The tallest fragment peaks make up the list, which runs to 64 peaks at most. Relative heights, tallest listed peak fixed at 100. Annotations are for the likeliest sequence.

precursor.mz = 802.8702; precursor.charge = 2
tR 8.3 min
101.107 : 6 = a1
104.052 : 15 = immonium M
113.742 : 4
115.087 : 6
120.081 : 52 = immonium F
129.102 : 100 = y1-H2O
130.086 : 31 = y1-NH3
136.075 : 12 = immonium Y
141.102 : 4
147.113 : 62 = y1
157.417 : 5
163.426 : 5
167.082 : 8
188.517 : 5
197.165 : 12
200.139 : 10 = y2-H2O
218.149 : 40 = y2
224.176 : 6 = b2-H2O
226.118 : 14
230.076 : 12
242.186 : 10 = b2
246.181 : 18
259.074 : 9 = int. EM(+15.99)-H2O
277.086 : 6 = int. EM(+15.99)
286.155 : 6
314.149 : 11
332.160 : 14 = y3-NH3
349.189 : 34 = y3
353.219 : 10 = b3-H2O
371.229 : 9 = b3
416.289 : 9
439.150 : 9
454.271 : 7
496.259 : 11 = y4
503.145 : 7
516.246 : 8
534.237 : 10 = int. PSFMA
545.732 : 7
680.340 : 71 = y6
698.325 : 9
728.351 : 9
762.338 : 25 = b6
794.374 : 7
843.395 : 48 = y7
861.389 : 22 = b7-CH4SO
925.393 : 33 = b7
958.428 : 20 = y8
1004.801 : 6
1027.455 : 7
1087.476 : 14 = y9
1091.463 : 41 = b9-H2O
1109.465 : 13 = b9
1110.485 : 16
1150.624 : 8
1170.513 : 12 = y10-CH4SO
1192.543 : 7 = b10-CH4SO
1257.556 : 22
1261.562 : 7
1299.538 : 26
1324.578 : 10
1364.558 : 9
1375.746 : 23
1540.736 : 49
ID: KLEM(+15.99)EDYPSFMAK, probability 0.99
Modifications: oxidation on M4 | Explained intensity: 67% | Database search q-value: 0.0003 | Neutral mass: 1603.726 Da | Residues the ladder does not order: K1-L2, P8-S9

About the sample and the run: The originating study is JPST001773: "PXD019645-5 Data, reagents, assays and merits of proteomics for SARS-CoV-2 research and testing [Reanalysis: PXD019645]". Proteolysis was carried out with trypsin. Acquired on Orbitrap Fusion Lumos.